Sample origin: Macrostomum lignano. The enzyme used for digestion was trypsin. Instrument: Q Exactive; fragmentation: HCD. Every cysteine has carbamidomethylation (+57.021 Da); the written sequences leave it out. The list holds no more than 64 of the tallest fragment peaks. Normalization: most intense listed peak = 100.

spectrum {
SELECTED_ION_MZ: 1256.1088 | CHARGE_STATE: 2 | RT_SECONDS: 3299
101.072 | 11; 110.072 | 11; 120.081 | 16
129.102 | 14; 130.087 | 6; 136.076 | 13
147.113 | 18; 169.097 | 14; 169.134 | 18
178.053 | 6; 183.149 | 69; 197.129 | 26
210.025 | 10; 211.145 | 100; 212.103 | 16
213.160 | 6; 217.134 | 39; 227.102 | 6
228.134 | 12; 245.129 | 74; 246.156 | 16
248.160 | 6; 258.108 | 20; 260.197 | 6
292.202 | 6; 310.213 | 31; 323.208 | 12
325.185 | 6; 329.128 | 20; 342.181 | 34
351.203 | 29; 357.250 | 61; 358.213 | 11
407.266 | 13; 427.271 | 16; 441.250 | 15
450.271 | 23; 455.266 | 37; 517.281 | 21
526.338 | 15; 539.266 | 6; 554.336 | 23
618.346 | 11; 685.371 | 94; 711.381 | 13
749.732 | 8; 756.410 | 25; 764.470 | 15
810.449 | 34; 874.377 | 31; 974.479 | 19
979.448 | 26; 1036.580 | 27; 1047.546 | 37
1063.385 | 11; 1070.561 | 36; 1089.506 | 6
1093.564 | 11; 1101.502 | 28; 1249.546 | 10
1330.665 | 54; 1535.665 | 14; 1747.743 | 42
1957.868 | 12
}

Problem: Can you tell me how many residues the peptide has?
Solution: It has 23 residues.

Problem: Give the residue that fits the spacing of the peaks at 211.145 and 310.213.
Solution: A difference of 99.068 is observed; it matches valine (V), residue mass 99.068.

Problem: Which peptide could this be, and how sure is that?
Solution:
1. IPVPFPLPDTNACDSMAPACPLK | 99%

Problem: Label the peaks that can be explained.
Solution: 211.145 = b2, 685.371 = y6, 245.129 = int PF, 183.149 = a2, 357.250 = y3, 1747.743 = y16, 217.134 = int PF-CO, 455.266 = int PFPL, 342.181 = int PFP, 310.213 = b3, 874.377 = y16++, 1101.502 = y20++, 197.129 = int PV, 979.448 = y18++, 756.410 = y7, 554.336 = b5, 517.281 = y4, 329.128 = int PAC, 974.479 = y9, 169.134 = int PV-CO, 147.113 = y1, 120.081 = immonium F, 526.338 = a5, 764.470 = b7, 441.250 = int PVPF, 1535.665 = y14, 169.097 = int AP, 129.102 = y1-H2O, 407.266 = b4, 1957.868 = y18, 358.213 = int FPL, 1249.546 = y11, 539.266 = int PACPL, 292.202 = b3-H2O, 1089.506 = y10, 130.087 = y1-NH3, 260.197 = y2

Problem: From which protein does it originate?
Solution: DNA-directed DNA polymerase (A0A1I8JFS8), residues 1376 to 1398 (not unique: other genes encoding it, 2).

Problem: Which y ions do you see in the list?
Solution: y1, y2, y3, y4, y6, y7, y9, y10, y11, y14, y16, y18 and y20.